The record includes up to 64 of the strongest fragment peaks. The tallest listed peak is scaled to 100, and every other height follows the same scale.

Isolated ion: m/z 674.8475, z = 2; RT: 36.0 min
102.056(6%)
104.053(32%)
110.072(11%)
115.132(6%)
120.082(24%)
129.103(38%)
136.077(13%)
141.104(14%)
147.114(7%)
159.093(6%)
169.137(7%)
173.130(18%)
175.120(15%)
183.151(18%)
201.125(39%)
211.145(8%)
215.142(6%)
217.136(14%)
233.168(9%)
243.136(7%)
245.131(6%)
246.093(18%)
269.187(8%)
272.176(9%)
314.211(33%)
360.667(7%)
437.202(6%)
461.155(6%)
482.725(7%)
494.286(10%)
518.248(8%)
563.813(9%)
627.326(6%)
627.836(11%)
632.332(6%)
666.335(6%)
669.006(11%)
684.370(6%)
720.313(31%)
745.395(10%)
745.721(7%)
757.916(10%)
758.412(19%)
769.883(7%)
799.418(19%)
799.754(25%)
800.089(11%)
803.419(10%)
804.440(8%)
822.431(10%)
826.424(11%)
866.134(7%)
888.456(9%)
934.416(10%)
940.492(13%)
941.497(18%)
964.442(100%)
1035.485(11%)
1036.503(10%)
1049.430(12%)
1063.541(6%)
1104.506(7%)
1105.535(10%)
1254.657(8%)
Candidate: SLLAPFPADMMR (secure, 99%)
Calculated monoisotopic mass: 1347.6679 Da
Error: +9.3 ppm
Intensity explained: 39%
Bonds covered: 6 of 11
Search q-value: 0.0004
Protein: Abasic site processing protein (DEACI_0893, A0A8S0WWF1)
Taxon: Acididesulfobacillus acetoxydans
Neutral mass: 1347.680 Da
Residues the ladder does not order: S1-L2, P5-F6, P7-D9
Ions assigned: 104.053 = immonium M; 120.082 = immonium F; 173.130 = a2; 175.120 = y1; 201.125 = b2; 314.211 = b3; 360.667 = y6(2+); 437.202 = y3; 482.725 = y8(2+); 518.248 = y9(2+); 666.335 = precursor-NH3(2+); 720.313 = y6; 964.442 = y8; 1035.485 = y9

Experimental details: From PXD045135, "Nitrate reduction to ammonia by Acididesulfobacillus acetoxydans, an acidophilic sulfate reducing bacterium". The origin of the sample is Acididesulfobacillus acetoxydans. Conditions of this sample: strain: DSM 29876; material: cells; medium: anoxic basal medium with glycerol and yeast extract; time: mid-exponential phase; treatment: nitrate as electron acceptor (20 mM nitrate). enzyme=trypsin. Mass spectrometer: Orbitrap Exploris 480. Fragmentation method: HCD.